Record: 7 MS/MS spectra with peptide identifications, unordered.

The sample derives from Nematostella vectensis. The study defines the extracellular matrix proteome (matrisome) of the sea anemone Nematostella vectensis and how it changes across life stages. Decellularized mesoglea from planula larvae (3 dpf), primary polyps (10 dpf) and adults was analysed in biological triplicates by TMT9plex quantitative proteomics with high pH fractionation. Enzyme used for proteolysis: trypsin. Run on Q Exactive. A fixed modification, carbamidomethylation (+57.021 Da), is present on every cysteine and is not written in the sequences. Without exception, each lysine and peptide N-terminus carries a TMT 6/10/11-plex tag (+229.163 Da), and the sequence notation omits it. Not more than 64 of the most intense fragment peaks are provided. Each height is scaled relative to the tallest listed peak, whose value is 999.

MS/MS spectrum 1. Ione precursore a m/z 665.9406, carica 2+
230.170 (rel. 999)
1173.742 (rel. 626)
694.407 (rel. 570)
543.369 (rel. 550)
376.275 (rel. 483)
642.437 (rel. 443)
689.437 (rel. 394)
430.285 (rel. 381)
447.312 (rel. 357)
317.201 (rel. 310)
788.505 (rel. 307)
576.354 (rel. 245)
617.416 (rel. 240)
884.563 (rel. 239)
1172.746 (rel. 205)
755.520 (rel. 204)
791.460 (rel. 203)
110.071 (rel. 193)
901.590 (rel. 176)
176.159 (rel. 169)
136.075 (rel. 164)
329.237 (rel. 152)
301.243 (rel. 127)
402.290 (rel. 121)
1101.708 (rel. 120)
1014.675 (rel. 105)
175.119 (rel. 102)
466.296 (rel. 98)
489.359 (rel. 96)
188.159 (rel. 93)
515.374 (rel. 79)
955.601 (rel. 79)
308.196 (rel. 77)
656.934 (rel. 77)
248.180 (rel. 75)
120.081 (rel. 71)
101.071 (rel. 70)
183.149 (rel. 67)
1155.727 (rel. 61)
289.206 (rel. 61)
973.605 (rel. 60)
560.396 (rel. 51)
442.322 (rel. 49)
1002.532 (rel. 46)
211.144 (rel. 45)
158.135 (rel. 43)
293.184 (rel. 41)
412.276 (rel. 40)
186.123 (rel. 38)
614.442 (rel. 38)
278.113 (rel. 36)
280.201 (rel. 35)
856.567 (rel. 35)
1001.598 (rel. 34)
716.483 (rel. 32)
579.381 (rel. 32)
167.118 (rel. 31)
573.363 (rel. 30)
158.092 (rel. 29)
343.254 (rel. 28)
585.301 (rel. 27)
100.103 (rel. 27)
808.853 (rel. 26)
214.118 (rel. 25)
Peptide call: SLLVLEAK [99%]
Mods: only the fixed ones
Monoisotopic mass: 1329.8637 Da
Fragment matches:
m/z 230.170: cleaved tag
m/z 543.369: b3
m/z 376.275: y1
m/z 642.437: b4
m/z 689.437: y4
m/z 430.285: b2
m/z 447.312: y2
m/z 317.201: b1
m/z 788.505: y5
m/z 576.354: y3
m/z 884.563: b6
m/z 755.520: b5
m/z 901.590: y6
m/z 402.290: a2
m/z 1014.675: y7
m/z 515.374: a3
m/z 955.601: b7
m/z 656.934: precursor-H2O²⁺
m/z 289.206: a1
m/z 412.276: b2-H2O
m/z 614.442: a4
m/z 856.567: a6

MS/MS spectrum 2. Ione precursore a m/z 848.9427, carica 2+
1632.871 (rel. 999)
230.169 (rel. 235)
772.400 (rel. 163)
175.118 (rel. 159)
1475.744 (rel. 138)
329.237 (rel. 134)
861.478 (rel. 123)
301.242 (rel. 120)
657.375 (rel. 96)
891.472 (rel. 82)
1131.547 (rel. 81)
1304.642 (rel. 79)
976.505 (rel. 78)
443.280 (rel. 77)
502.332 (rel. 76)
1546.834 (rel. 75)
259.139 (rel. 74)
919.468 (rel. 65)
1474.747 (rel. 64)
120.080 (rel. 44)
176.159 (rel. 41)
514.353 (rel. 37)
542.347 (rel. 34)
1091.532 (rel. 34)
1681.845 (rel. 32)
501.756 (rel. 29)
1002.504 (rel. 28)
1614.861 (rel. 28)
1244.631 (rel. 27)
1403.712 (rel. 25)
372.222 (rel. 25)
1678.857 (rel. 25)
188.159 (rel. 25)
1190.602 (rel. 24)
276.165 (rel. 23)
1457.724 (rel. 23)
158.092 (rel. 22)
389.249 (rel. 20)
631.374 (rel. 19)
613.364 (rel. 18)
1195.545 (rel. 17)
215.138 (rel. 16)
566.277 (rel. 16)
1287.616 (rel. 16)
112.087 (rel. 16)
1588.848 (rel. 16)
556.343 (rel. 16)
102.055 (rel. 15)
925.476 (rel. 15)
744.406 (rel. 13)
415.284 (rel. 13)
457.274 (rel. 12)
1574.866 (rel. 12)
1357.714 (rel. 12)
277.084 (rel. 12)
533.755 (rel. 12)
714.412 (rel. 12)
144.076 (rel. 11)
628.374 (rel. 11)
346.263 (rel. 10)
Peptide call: VNVDDFM[+15.9949]EILTR [99%]
Mods: oxidation on M7
Monoisotopic mass: 1695.8705 Da
Fragment matches:
m/z 230.169: cleaved tag
m/z 772.400: b5
m/z 175.118: y1
m/z 329.237: b1
m/z 861.478: y7-CH4SO
m/z 301.242: a1
m/z 657.375: b4
m/z 891.472: a6
m/z 1131.547: b8-CH4SO
m/z 1304.642: y11-CH4SO
m/z 976.505: y8-CH4SO
m/z 443.280: b2
m/z 502.332: y4
m/z 259.139: y2-NH3
m/z 919.468: b6
m/z 120.080: immonium F
m/z 514.353: a3
m/z 542.347: b3
m/z 1091.532: y9-CH4SO
m/z 1002.504: b7-CH4SO
m/z 1244.631: b9-CH4SO
m/z 1403.712: b10-H2O
m/z 372.222: y3-NH3
m/z 1190.602: y10-CH4SO
m/z 276.165: y2
m/z 158.092: y1-NH3
m/z 389.249: y3
m/z 631.374: y5
m/z 613.364: y5-H2O
m/z 1195.545: b8
m/z 112.087: immonium R-NH3
m/z 102.055: immonium E
m/z 925.476: y7
m/z 744.406: a5
m/z 415.284: a2
m/z 1357.714: b10-CH4SO
m/z 714.412: y6-CH4SO

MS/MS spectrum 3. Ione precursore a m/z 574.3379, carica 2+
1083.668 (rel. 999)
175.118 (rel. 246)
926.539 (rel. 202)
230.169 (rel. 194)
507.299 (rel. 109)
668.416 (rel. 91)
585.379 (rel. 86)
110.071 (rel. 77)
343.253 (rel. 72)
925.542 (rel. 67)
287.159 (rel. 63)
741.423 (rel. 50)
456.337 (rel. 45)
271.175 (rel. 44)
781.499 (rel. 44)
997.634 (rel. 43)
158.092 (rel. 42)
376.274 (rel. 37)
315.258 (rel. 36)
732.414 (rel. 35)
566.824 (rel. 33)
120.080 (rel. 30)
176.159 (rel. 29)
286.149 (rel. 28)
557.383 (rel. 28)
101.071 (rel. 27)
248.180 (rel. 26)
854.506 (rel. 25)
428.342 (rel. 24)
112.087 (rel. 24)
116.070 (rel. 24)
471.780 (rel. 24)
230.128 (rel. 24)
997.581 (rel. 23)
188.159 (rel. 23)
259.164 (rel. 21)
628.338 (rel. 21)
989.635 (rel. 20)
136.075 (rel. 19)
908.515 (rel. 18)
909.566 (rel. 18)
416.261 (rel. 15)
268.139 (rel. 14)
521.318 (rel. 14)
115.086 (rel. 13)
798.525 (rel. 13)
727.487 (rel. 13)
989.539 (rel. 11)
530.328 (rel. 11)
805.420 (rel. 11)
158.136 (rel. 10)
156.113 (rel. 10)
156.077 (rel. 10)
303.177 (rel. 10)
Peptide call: LIEM[+15.9949]LQR [99%]
Mods: oxidation on M4
Monoisotopic mass: 1146.6634 Da
Fragment matches:
m/z 175.118: y1
m/z 230.169: cleaved tag
m/z 668.416: b4-CH4SO
m/z 585.379: b3
m/z 343.253: b1
m/z 741.423: y6-CH4SO
m/z 456.337: b2
m/z 781.499: b5-CH4SO
m/z 158.092: y1-NH3
m/z 315.258: a1
m/z 732.414: b4
m/z 286.149: y2-NH3
m/z 557.383: a3
m/z 101.071: immonium Q
m/z 428.342: a2
m/z 112.087: immonium R-NH3
m/z 628.338: y5-CH4SO
m/z 416.261: y3
m/z 805.420: y6
m/z 303.177: y2

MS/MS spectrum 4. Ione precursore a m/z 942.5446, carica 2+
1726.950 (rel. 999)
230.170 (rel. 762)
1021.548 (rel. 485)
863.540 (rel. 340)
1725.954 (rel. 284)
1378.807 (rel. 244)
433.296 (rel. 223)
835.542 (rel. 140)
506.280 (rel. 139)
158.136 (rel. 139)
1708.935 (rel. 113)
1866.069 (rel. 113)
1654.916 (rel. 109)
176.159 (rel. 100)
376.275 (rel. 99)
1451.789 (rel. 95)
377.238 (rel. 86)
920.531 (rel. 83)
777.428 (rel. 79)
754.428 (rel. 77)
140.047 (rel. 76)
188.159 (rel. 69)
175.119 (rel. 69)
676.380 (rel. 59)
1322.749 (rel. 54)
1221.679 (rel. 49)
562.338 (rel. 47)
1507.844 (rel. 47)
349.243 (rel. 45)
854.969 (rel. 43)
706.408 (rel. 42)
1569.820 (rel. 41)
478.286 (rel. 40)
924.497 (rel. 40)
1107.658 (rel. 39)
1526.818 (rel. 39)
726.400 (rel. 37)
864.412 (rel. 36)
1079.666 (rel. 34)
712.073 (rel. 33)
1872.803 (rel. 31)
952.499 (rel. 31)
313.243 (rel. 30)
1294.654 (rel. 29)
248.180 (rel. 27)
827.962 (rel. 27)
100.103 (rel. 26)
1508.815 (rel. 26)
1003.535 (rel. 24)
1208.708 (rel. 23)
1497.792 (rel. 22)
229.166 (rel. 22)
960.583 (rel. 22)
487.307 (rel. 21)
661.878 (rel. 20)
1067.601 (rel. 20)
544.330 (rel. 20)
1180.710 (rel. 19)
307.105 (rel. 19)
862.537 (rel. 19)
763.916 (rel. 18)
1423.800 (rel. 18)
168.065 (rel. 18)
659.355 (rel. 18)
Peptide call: FEKPFTNEGK [99%]
Mods: only the fixed ones
Monoisotopic mass: 1883.0761 Da
Fragment matches:
m/z 230.170: cleaved tag
m/z 1021.548: y7
m/z 863.540: b3
m/z 1378.807: y8
m/z 433.296: y2
m/z 835.542: a3
m/z 506.280: b2
m/z 376.275: y1
m/z 1451.789: b8
m/z 377.238: b1
m/z 777.428: y5
m/z 754.428: y9²⁺
m/z 676.380: y4
m/z 1322.749: b7
m/z 562.338: y3
m/z 1507.844: y9
m/z 349.243: a1
m/z 478.286: a2
m/z 924.497: y6
m/z 1107.658: b5
m/z 726.400: b8²⁺
m/z 1079.666: a5
m/z 1508.815: b9
m/z 1003.535: y7-H2O
m/z 1208.708: b6
m/z 960.583: b4
m/z 487.307: internal EK
m/z 661.878: b7²⁺
m/z 544.330: y3-H2O
m/z 1180.710: a6
m/z 1423.800: a8
m/z 659.355: y4-NH3

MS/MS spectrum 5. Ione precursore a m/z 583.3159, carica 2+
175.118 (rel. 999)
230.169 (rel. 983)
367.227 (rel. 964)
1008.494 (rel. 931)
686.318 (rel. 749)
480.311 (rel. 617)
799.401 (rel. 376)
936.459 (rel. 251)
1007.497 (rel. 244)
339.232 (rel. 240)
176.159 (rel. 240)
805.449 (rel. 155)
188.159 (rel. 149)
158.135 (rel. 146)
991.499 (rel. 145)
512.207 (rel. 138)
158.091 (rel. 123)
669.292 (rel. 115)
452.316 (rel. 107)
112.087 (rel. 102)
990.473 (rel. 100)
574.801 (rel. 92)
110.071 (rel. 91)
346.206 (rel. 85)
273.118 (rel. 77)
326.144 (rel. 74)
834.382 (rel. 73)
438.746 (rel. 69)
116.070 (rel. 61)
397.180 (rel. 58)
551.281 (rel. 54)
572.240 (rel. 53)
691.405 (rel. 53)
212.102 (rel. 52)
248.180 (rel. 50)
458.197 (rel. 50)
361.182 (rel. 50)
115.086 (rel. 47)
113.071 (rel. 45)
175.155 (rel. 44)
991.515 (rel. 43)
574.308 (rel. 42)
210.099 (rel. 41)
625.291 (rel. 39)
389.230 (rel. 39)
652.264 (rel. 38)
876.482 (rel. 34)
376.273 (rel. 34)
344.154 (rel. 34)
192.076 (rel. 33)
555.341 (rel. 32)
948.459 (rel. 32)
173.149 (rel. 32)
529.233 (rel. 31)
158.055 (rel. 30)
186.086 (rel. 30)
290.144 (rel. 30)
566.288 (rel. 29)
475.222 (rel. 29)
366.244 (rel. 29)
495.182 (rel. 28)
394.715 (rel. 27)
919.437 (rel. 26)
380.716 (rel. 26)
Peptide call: HLPNNADR [99%]
Mods: only the fixed ones
Monoisotopic mass: 1164.6203 Da
Fragment matches:
m/z 175.118: y1
m/z 230.169: cleaved tag
m/z 367.227: b1
m/z 686.318: y6
m/z 480.311: b2
m/z 799.401: y7
m/z 339.232: a1
m/z 805.449: b5
m/z 512.207: internal PNNAD
m/z 158.091: y1-NH3
m/z 669.292: y6-NH3
m/z 452.316: a2
m/z 112.087: immonium R-NH3
m/z 574.801: precursor-NH3²⁺
m/z 110.071: immonium H
m/z 346.206: b4²⁺
m/z 273.118: y2-NH3
m/z 326.144: internal PNN
m/z 438.746: b6²⁺
m/z 397.180: internal PNNA
m/z 572.240: y5-NH3
m/z 691.405: b4
m/z 212.102: internal PN
m/z 458.197: y4-NH3
m/z 361.182: y3
m/z 991.515: b7
m/z 574.308: precursor-H2O²⁺
m/z 876.482: b6
m/z 344.154: y3-NH3
m/z 186.086: internal NA
m/z 290.144: y2
m/z 475.222: y4
m/z 394.715: b5-NH3²⁺

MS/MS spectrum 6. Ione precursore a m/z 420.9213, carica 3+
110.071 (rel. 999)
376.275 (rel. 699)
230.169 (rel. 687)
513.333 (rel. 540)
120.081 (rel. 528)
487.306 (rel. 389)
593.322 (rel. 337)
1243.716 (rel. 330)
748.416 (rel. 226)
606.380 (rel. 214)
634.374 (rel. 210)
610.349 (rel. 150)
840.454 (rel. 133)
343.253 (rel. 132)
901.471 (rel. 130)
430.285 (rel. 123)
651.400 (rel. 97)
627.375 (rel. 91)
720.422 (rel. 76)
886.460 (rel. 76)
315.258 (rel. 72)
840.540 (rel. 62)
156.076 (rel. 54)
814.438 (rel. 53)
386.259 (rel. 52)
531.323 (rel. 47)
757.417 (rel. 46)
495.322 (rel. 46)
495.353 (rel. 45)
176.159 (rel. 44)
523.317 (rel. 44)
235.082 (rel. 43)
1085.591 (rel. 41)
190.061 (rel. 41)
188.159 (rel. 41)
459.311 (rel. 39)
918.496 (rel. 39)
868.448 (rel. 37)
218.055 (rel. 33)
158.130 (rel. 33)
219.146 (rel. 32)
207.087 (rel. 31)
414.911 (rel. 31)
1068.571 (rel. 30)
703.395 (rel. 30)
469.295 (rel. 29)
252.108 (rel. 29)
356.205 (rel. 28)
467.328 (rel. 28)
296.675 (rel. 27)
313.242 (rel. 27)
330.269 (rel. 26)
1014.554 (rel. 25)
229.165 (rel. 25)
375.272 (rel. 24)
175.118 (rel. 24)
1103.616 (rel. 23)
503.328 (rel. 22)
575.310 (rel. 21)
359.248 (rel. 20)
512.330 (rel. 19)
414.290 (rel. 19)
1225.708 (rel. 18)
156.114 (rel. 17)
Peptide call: LSGFNHK [99%]
Mods: only the fixed ones
Monoisotopic mass: 1259.7392 Da
Fragment matches:
m/z 110.071: immonium H
m/z 376.275: y1
m/z 230.169: cleaved tag
m/z 513.333: y2
m/z 120.081: immonium F
m/z 487.306: b3
m/z 748.416: b5
m/z 606.380: a4
m/z 634.374: b4
m/z 610.349: y3-NH3
m/z 343.253: b1
m/z 901.471: y6-NH3
m/z 430.285: b2
m/z 627.375: y3
m/z 720.422: a5
m/z 315.258: a1
m/z 814.438: y5-NH3
m/z 757.417: y4-NH3
m/z 495.322: y2-H2O
m/z 459.311: a3
m/z 918.496: y6
m/z 868.448: b6-NH3
m/z 414.911: precursor-H2O³⁺
m/z 469.295: b3-H2O
m/z 252.108: internal NH
m/z 359.248: y1-NH3

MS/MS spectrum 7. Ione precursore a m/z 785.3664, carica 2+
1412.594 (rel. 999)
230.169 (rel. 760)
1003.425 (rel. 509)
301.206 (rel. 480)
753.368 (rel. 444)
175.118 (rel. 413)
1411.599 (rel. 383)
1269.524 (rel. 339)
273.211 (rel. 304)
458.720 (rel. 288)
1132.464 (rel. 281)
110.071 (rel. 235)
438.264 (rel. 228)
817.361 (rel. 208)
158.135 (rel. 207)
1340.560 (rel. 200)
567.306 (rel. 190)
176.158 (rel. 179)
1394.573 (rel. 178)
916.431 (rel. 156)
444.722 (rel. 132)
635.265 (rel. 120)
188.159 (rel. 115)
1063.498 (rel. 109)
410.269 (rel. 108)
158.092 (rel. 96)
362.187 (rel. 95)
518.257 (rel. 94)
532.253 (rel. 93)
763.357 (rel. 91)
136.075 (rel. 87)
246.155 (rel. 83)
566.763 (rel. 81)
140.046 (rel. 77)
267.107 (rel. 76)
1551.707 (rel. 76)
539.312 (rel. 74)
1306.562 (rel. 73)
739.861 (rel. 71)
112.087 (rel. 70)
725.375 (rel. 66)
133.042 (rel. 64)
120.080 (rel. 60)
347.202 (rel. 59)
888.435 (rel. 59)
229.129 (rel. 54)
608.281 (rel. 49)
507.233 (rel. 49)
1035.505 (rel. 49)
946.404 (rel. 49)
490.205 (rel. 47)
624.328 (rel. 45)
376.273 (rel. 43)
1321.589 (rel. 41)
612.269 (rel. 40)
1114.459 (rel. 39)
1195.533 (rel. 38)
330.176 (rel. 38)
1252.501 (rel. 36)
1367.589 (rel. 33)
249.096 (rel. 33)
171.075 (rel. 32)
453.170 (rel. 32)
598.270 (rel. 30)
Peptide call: AHEGEYFCTAR [99%]
Mods: only the fixed ones
Monoisotopic mass: 1568.7245 Da
Fragment matches:
m/z 230.169: cleaved tag
m/z 1003.425: y8
m/z 301.206: b1
m/z 753.368: b5
m/z 175.118: y1
m/z 1269.524: y10
m/z 273.211: a1
m/z 458.720: b6²⁺
m/z 1132.464: y9
m/z 110.071: immonium H
m/z 438.264: b2
m/z 817.361: y6
m/z 567.306: b3
m/z 916.431: b6
m/z 635.265: y10²⁺
m/z 1063.498: b7
m/z 410.269: a2
m/z 158.092: y1-NH3
m/z 532.253: b7²⁺
m/z 136.075: immonium Y
m/z 246.155: y2
m/z 267.107: internal HE
m/z 539.312: a3
m/z 1306.562: b9-H2O
m/z 112.087: immonium R-NH3
m/z 725.375: a5
m/z 133.042: immonium C(cam)
m/z 120.080: immonium F
m/z 347.202: y3
m/z 888.435: a6
m/z 229.129: y2-NH3
m/z 507.233: y4
m/z 1035.505: a7
m/z 946.404: y7
m/z 490.205: y4-NH3
m/z 624.328: b4
m/z 612.269: b8²⁺
m/z 1114.459: y9-H2O
m/z 330.176: y3-NH3
m/z 1252.501: y10-NH3
m/z 249.096: internal HE-H2O
m/z 453.170: internal HEGE